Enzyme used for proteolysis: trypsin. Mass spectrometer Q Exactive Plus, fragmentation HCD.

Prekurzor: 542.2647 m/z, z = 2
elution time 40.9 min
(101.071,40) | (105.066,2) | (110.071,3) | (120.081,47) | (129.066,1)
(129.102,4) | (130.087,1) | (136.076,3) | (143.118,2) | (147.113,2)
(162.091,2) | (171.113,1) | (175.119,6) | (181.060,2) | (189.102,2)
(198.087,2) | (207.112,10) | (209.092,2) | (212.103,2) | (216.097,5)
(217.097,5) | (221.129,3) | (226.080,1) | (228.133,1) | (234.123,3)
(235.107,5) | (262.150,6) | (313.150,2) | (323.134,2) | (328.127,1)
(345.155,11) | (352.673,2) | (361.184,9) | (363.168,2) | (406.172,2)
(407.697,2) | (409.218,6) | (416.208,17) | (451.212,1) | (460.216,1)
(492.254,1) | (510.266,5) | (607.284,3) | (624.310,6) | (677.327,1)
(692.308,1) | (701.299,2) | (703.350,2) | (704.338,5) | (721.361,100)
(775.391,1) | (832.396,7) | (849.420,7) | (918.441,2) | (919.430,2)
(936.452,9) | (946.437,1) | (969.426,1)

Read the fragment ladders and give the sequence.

Precursor at m/z 542.2647 and 2+, hence neutral mass 1082.515 Da.

From the C-terminus, the y series, with water plus one proton (19.018) as its origin:
y1 175.119: +156.101 = R
y2 262.150: +87.031 = S
y3 409.218: +147.068 = F
y4 510.266: +101.048 = T
y5 624.310: +114.044 = N
y6 721.361: +97.051 = P
y7 849.420: +128.059 = Q
y8 936.452: +87.032 = S
Remaining mass between the last y ion and MH+: 147.07 = F

b series (read from the N-terminus; start 1.007, a proton):
b2 235.107: +234.100 = tentatively A + Y, or F + S, or H + P, order unknown
b3 363.168: +128.061 = Q
b4 460.216: +97.048 = P

The peptide matched here is FSQPNTFSR; its mass is calculated as 1082.515 Da.

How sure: 99%
Identified fragments: 101.071 imm. Q, 120.081 imm. F, 175.119 y1, 198.087 int. SQ-H2O, 207.112 a2, 212.103 int. PN, 216.097 int. SQ, 217.097 b2-H2O, 235.107 b2, 262.150 y2, 313.150 int. SQP, 345.155 b3-H2O, 352.673 y6-NH3 2+, 361.184 y6 2+, 363.168 b3, 409.218 y3, 416.208 y7-H2O 2+, 460.216 b4, 492.254 y4-H2O, 510.266 y4, 607.284 y5-NH3, 624.310 y5, 703.350 y6-H2O, 704.338 y6-NH3, 721.361 y6, 832.396 y7-NH3, 849.420 y7, 918.441 y8-H2O, 919.430 y8-NH3, 936.452 y8